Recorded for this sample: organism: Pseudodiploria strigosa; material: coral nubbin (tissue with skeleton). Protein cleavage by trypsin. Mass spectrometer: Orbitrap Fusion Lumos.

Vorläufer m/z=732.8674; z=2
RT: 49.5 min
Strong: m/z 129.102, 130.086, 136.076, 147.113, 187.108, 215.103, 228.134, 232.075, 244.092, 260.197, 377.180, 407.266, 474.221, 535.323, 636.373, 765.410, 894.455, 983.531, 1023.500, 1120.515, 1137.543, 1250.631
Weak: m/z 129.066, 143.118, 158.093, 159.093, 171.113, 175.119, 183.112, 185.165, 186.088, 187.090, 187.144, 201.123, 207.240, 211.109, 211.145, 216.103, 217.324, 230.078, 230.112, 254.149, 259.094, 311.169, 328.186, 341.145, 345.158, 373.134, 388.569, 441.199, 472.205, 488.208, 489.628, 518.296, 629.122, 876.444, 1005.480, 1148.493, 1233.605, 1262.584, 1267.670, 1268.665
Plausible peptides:
  DVINEEETQFLK 99%
Calculated mass: 1463.7144 Da
Share of listed intensity explained: 68%
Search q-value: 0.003
Observed mass: 1463.720 Da
Stretches of unproven order: D1-V2
Interpreted peaks: y1 at 147.113; y2 at 260.197; y3 at 407.266; y4 at 535.323; y5 at 636.373; y6 at 765.410; y7 at 894.455; y8 at 1023.500; y9 at 1137.543; y10 at 1250.631; b2 at 215.103; b3 at 328.186; y1-H2O at 129.102; y1-NH3 at 130.086; y4-NH3 at 518.296; y7-H2O at 876.444; y8-H2O at 1005.480; y9-NH3 at 1120.515; y10-NH3 at 1233.605; a2 at 187.108; int IN at 228.134; int TQ at 230.112; int NE at 244.092; int EE at 259.094; int NEE at 373.134; int TQF at 377.180